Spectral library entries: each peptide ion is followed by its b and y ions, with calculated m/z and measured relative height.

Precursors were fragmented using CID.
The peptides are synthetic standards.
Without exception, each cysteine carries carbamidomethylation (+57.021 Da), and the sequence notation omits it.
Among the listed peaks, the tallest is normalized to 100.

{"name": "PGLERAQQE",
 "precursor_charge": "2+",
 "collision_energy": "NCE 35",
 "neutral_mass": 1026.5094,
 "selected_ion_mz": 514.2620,
 "peak_mz": [155.08,268.17,276.12,277.16,312.68,316.16,376.71,397.21,404.18,437.22,440.74,465.74,475.21,553.31,624.35,631.32,752.40,760.36,873.44,880.46,930.46],
 "intensity": [7,14,18,7,1,2,24,20,2,11,100,4,22,17,14,21,84,20,22,16,21],
 "label": ["b_2","b_3","y_2","b_5++","b_6++","y_5++","b_7++","b_4","y_3","y_7++","b_8++","y_8++","y_4","b_5","b_6","y_5","b_7","y_6","y_7","b_8","y_8"]}

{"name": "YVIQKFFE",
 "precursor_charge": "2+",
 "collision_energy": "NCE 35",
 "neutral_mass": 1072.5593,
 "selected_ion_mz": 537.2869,
 "peak_mz": [263.14,295.13,376.22,390.23,406.22,442.20,455.76,463.76,504.28,570.29,632.38,698.35,779.45,811.43,910.50,926.51],
 "intensity": [41,9,7,1,17,3,4,5,6,10,4,23,11,100,2,21],
 "label": ["b_2","y_2","b_3","b_6++","y_6++","y_3","y_7++","b_7++","b_4","y_4","b_5","y_5","b_6","y_6","y_7","b_7"]}

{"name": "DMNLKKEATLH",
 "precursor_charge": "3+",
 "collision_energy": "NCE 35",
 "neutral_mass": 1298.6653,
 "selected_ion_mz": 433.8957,
 "peak_mz": [156.08,247.07,269.16,349.70,361.12,365.70,370.21,413.74,441.25,465.74,470.28,474.20,516.26,527.31,570.29,572.81,592.83,698.38,730.39,826.48],
 "intensity": [29,10,7,15,9,3,10,24,10,2,20,7,3,100,16,16,8,8,4,2],
 "label": ["y_1","b_2","y_2","y_6++","b_3","b_6++","y_3","y_7++","y_4","b_8++","y_8++","b_4","b_9++","y_9++","y_5","b_10++","y_10++","y_6","b_6","y_7"]}

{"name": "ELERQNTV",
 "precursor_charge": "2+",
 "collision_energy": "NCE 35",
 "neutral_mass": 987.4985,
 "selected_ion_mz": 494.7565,
 "peak_mz": [219.13,243.13,333.18,372.18,436.22,461.24,528.28,617.34,656.34,746.38,770.38,871.43],
 "intensity": [16,7,4,4,100,4,4,16,7,16,11,4],
 "label": ["y_2","b_2","y_3","b_3","b_7++","y_4","b_4","y_5","b_5","y_6","b_6","b_7"]}

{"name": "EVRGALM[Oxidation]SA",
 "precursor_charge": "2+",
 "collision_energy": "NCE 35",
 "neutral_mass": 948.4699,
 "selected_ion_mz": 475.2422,
 "peak_mz": [177.09,229.12,324.12,361.19,385.22,387.20,410.72,430.72,437.21,442.24,513.28,565.27,626.36,721.37,773.40],
 "intensity": [61,7,29,11,18,50,7,100,11,4,11,7,25,14,82],
 "label": ["y_2","b_2","y_3","y_7++","b_3","b_7++","y_8++","b_8++","y_4","b_4","b_5","y_6","b_6","y_7","b_7"]}

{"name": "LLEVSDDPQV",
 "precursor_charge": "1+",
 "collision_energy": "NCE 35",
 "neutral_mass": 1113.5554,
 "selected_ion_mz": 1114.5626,
 "peak_mz": [343.20,356.22,455.29,458.22,542.32,573.25,657.35,660.28,759.35,772.37,869.43,888.39,997.48,1001.48],
 "intensity": [23,5,10,10,6,3,7,20,18,100,4,10,47,2],
 "label": ["y_3","b_3","b_4","y_4","b_5","y_5","b_6","y_6","y_7","b_7","b_8","y_8","b_9","y_9"]}

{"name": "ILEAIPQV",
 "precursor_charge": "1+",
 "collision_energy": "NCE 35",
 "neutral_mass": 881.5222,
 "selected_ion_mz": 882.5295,
 "peak_mz": [343.20,356.22,427.26,456.28,527.32,540.34,637.39,656.36,765.45],
 "intensity": [100,2,24,3,1,60,3,2,7],
 "label": ["y_3","b_3","b_4","y_4","y_5","b_5","b_6","y_6","b_7"]}

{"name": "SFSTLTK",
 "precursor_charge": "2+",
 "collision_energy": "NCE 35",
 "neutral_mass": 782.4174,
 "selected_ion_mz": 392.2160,
 "peak_mz": [235.11,248.16,322.14,348.70,361.24,462.29,549.32,637.32],
 "intensity": [34,2,2,1,1,3,100,1],
 "label": ["b_2","y_2","b_3","y_6++","y_3","y_4","y_5","b_6"]}

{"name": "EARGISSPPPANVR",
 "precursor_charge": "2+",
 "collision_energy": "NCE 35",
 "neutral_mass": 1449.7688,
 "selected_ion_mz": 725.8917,
 "peak_mz": [357.19,388.23,527.29,556.32,614.33,625.85,638.84,653.37,661.37,701.36,750.43,798.41,837.46,895.46,924.49,1037.57,1063.55,1094.60,1177.60,1276.66],
 "intensity": [3,1,2,3,3,4,2,6,100,12,26,1,7,1,12,2,3,14,3,4],
 "label": ["b_3","y_3","b_5","y_5","b_6","y_12++","b_13++","y_6","y_13++","b_7","y_7","b_8","y_8","b_9","y_9","y_10","b_11","y_11","b_12","b_13"]}

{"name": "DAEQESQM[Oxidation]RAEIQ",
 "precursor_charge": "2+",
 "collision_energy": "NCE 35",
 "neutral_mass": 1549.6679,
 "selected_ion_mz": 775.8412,
 "peak_mz": [260.16,316.11,389.20,444.17,460.24,546.22,573.22,581.74,616.34,618.29,646.26,660.25,682.81,702.81,763.38,788.31,891.44,935.34,978.47,1091.44,1107.51,1162.48,1235.57,1291.52,1404.61],
 "intensity": [19,2,2,2,3,2,9,3,11,10,63,4,9,100,8,3,5,7,15,10,8,18,1,68,42],
 "label": ["y_2","b_3","y_3","b_4","y_4","b_9++","b_5","b_10++","y_5","y_10++","b_11++","b_6","y_11++","b_12++","y_6","b_7","y_7","b_8","y_8","b_9","y_9","b_10","y_10","b_11","b_12"]}

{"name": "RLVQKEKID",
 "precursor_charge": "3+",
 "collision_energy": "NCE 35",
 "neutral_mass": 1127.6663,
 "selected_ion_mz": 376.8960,
 "peak_mz": [134.04,135.60,185.13,247.13,249.16,252.64,270.19,313.21,316.68,369.26,430.25,441.78,497.32,498.32,504.27,625.41,632.36,754.46],
 "intensity": [29,2,7,9,3,3,26,5,14,78,5,62,69,100,57,10,40,9],
 "label": ["y_1","b_2++","b_3++","y_2","b_4++","y_4++","b_2","b_5++","y_5++","b_3","y_7++","b_7++","b_4","b_8++","y_4","b_5","y_5","b_6"]}

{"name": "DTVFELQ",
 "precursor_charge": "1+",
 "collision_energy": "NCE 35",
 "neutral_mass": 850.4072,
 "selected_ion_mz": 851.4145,
 "peak_mz": [260.16,389.20,463.22,536.27,592.26,635.34,705.35],
 "intensity": [2,3,3,12,28,4,100],
 "label": ["y_2","y_3","b_4","y_4","b_5","y_5","b_6"]}